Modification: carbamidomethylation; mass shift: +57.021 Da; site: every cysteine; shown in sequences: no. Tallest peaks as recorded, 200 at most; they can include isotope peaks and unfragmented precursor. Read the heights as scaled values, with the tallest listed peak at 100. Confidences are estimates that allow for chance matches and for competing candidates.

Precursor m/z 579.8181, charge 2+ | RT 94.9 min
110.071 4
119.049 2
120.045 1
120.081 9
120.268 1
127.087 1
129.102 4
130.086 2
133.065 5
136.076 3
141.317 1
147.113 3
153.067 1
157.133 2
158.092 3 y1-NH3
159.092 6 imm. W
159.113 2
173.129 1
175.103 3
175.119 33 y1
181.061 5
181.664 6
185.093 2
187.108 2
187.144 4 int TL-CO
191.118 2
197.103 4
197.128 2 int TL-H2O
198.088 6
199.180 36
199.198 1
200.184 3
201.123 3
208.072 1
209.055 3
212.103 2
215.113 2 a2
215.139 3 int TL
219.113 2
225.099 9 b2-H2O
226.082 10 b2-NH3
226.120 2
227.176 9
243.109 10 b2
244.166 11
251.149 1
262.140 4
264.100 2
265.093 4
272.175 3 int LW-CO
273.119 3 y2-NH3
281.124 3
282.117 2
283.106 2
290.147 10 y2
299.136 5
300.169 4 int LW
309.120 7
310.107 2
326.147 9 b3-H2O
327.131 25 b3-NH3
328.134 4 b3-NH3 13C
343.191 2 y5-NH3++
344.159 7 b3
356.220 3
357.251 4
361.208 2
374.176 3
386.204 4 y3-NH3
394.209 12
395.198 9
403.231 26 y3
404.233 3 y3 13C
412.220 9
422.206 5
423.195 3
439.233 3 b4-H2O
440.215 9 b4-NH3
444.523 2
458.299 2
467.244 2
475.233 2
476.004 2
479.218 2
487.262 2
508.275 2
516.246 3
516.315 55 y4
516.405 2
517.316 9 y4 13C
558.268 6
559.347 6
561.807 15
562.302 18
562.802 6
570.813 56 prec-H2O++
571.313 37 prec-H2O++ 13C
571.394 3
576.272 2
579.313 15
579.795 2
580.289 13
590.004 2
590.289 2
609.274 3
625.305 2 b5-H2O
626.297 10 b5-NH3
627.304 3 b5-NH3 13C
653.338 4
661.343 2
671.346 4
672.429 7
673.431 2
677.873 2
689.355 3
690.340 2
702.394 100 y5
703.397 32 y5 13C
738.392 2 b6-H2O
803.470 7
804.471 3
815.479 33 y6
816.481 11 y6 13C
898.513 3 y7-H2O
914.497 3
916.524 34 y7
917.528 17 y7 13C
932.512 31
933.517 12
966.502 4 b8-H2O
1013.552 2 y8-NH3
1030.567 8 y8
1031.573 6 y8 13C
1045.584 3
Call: QNTLWLLDR
How sure: high, 99%
Precursor error: +2.0 ppm; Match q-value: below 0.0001; Protein match: 6-phosphogluconolactonase (pgl, P9WQP5); Residues: 231-239; Observed mass: 1157.622 Da
Further peaks fit a co-eluting peptide: LIEMLTTLPK, 2+, precursor 579.84. Ions: 147.113 y1, 227.176 b2, 244.166 y2, 356.220 b3, 357.251 y3, 458.299 y4, 487.262 b4, 559.347 y5, 672.429 y6, 803.470 y7, 932.512 y8

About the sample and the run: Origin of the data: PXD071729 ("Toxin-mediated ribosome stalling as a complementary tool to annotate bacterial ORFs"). The sample material stems from Mycobacterium tuberculosis H37Rv. Digestion: trypsin. Measured on Orbitrap Eclipse.